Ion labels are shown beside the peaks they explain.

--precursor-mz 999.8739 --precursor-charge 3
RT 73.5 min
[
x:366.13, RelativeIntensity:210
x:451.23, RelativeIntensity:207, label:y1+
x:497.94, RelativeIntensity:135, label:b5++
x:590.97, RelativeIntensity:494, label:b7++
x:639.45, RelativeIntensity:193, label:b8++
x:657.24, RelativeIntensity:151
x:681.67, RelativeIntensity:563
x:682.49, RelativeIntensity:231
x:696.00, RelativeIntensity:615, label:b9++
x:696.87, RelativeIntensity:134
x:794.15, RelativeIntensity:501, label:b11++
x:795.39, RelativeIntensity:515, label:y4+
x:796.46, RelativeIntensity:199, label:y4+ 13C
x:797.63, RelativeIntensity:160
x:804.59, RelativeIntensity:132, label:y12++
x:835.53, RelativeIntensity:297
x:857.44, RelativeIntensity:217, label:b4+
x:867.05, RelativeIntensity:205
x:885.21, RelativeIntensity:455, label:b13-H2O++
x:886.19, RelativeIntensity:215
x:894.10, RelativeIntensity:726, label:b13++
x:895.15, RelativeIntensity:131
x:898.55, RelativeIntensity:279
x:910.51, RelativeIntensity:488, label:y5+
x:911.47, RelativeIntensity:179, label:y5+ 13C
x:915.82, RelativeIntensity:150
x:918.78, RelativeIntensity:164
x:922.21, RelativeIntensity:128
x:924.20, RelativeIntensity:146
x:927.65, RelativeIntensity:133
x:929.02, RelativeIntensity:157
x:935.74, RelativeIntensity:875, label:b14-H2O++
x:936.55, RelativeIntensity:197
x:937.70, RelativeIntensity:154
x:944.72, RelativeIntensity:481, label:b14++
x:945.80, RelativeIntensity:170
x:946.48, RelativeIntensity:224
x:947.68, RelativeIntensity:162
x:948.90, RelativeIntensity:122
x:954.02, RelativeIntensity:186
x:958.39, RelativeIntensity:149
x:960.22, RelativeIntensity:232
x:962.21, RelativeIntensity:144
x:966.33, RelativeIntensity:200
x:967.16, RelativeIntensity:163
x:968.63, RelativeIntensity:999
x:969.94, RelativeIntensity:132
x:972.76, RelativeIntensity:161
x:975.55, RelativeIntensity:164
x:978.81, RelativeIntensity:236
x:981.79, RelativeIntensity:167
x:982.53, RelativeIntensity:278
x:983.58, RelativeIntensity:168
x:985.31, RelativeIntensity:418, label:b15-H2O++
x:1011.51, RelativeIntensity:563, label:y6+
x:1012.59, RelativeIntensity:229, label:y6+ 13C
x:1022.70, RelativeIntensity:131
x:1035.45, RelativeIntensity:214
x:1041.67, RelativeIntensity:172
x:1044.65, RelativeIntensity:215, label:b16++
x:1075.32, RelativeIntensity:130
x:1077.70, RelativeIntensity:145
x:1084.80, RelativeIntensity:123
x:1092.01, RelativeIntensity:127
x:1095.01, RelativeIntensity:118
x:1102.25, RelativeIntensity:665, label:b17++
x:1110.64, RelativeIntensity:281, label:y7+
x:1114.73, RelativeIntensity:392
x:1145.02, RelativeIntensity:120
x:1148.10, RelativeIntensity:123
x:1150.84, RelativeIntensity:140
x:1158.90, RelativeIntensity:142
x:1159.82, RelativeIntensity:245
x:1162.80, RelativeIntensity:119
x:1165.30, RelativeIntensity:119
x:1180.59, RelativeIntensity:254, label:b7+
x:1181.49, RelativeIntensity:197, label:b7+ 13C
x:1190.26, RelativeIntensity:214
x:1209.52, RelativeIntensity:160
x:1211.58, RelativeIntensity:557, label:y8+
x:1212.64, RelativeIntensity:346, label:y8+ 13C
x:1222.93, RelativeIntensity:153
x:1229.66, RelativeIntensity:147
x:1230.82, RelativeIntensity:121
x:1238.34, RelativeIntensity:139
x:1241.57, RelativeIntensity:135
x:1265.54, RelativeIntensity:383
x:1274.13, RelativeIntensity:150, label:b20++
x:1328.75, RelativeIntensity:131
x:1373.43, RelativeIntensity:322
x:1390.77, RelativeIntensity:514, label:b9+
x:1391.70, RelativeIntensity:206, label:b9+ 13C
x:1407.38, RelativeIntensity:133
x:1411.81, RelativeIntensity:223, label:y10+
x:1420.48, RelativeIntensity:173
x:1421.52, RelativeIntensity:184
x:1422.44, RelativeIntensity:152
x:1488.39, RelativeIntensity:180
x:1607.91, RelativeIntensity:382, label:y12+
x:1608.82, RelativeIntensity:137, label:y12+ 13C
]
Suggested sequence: (tmtpro)-EIYFHGEPIPVTVTVTN(deam)NTEK(tmtpro)
ID confidence: favoured, 70%
Alternative assignments: (tmtpro)-EIYFHGEPIPVTVTVTNN(deam)TEK(tmtpro) (outside chance, 25%)
The fragments leave the site open.
Protein's organism: Homo sapiens

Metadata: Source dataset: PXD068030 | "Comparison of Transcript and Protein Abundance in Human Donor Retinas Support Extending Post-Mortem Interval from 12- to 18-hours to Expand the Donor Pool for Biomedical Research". Source organism: Homo sapiens. Sample conditions: material: retina (macular punch inferior to fovea); mixed in multiplex: post-mortem interval 12 h and 18 h, 7 donors; fraction: high pH fraction 24% acetonitrile. For digestion, trypsin was used. Data were collected with CID fragmentation on Orbitrap Eclipse. The fragment scans are low resolution (about ±0.5 m/z).